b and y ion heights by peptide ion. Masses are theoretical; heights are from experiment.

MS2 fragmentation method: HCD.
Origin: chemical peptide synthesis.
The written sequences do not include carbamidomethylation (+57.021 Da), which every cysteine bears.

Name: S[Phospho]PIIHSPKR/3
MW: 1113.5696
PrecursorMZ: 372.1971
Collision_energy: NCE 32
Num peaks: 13
175.119 39 y_1
200.637 14 y_3^2
244.153 18 y_4^2
303.214 11 y_2
312.682 88 y_5^2
369.224 57 y_6^2
400.267 60 y_3
425.767 25 y_7^2
474.293 22 y_8^2
487.299 100 y_4
624.358 72 y_5
737.442 32 y_6
850.526 5 y_7

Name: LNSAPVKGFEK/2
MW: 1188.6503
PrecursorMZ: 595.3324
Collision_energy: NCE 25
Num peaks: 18
147.113 11 y_1
228.134 34 b_2
276.155 4 y_2
315.166 20 b_3
386.203 9 b_4
402.734 6 y_7^2
438.253 5 y_8^2
480.245 9 y_4
481.769 27 y_9^2
538.790 39 y_10^2
608.340 8 y_5
707.409 3 y_6
804.461 100 y_7
875.499 16 y_8
914.509 4 b_9
962.531 52 y_9
1043.552 10 b_10
1076.573 6 y_10

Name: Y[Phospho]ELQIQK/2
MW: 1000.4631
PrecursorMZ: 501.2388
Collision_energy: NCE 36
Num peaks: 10
147.113 52 y_1
275.171 46 y_2
373.080 100 b_2
388.255 48 y_3
486.164 13 b_3
516.314 21 y_4
614.222 4 b_4
629.398 47 y_5
727.306 1 b_5
758.441 11 y_6

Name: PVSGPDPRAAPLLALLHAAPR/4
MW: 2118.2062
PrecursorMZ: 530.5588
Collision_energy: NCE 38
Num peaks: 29
175.119 8 y_1
197.128 22 b_2
272.172 11 y_2
276.156 58 y_5^2
284.160 14 b_3
332.698 13 y_6^2
341.182 5 b_4
343.209 20 y_3
389.240 4 y_7^2
414.246 76 y_4
424.759 6 y_8^2
474.749 4 b_10^2
522.991 33 y_15^3
551.305 100 y_5
553.262 20 b_6
579.817 6 b_12^2
586.369 2 y_11^2
636.359 3 b_13^2
641.702 4 y_19^3
664.389 46 y_6
671.878 1 b_14^2
674.725 1 y_20^3
777.473 20 y_7
783.983 6 y_15^2
848.510 23 y_8
961.594 6 y_9
962.050 2 y_19^2
1074.678 1 y_10
1158.627 2 b_12

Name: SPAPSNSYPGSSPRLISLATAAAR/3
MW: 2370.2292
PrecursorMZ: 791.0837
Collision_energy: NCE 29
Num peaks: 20
175.119 4 y_1
185.092 36 b_2
256.129 27 b_3
353.182 3 b_4
440.214 1 b_5
554.257 1 b_6
620.380 2 y_12^2
663.896 2 y_13^2
707.412 1 y_14^2
735.923 5 y_15^2
760.431 3 y_8
784.449 100 y_16^2
804.352 2 b_8
865.981 20 y_17^2
909.497 22 y_18^2
966.518 17 y_19^2
986.599 1 y_10
1010.035 29 y_20^2
1058.561 87 y_21^2
1094.079 23 y_22^2

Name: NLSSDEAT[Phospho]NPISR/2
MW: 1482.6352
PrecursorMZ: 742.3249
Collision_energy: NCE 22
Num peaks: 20
175.119 11 y_1
228.134 84 b_2
262.151 23 y_2
315.166 19 b_3
402.198 5 b_4
472.288 76 y_4
517.225 13 b_5
586.331 18 y_5
628.761 40 y_11^2
646.268 11 b_6
685.303 20 y_12^2
717.305 13 b_7
767.345 20 y_6
838.382 22 y_7
967.424 15 y_8
1012.362 10 b_9
1082.451 21 y_9
1169.483 43 y_10
1222.499 6 b_11
1256.516 100 y_11

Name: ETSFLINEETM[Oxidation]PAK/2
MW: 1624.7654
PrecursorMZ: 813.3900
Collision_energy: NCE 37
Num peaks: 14
147.113 17 y_1
218.150 12 y_2
231.098 12 b_2
315.203 100 y_3
462.238 13 y_4
465.198 6 b_4
563.286 15 y_5
578.282 3 b_5
692.328 7 y_6
821.371 8 y_7
935.414 20 y_8
1048.498 13 y_9
1161.582 4 y_10
1308.650 1 y_11

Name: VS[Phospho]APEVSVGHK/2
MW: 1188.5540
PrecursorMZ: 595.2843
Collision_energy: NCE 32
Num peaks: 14
147.113 18 y_1
267.074 2 b_2
284.172 7 y_2
341.193 14 y_3
426.732 100 y_8^2
440.262 6 y_4
462.251 4 y_9^2
527.294 25 y_5
626.362 25 y_6
755.405 16 y_7
852.457 76 y_8
906.397 2 b_9
923.495 7 y_9
1090.493 1 y_10

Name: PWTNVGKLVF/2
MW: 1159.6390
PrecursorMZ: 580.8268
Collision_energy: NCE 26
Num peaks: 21
166.086 31 y_1
265.155 27 y_2
284.139 72 b_2
378.239 4 y_3
385.187 17 b_3
392.211 6 b_7^2
448.753 68 b_8^2
498.287 100 b_9^2
499.230 11 b_4
506.334 4 y_4
532.300 6 y_9^2
563.355 26 y_5
598.298 38 b_5
655.320 7 b_6
662.424 8 y_6
776.466 15 y_7
783.415 18 b_7
877.514 58 y_8
896.499 26 b_8
995.567 19 b_9
1063.594 13 y_9